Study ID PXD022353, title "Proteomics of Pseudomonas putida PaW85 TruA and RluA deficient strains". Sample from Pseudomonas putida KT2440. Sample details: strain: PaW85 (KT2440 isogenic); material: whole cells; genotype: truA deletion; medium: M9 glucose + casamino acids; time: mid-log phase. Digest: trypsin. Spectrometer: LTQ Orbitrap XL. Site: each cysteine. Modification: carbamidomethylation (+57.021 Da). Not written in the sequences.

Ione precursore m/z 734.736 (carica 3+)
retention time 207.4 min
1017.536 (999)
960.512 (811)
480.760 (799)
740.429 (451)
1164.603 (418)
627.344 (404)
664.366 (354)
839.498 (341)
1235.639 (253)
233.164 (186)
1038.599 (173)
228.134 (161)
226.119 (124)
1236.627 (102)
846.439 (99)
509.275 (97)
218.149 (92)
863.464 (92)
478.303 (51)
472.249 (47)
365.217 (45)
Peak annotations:
- y10+, 1017.536
- y9+, 960.512
- y9++, 480.760
- b7+, 740.429
- y11+, 1164.603
- b6+, 627.344
- y6+, 664.366
- b8+, 839.498
- y12+, 1235.639
- b10+, 1038.599
- int. VQ, 228.134
- int. PQ, 226.119
- y8-NH3+, 846.439
- y10++, 509.275
- y2+, 218.149
- y8+, 863.464
- y4+, 478.303
- y9-NH3++, 472.249
- y3+, 365.217
Leading candidate: LGKDNVLVQAFGPQAADLFAK
Confidence: very strong, 99%
Lower-ranked matches: nothing close
Molecular formula: C101H160N26O29 | Explained intensity: 95% | Cleavages seen: 12 of 20 | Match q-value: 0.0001 | Protein's organism: Pseudomonas putida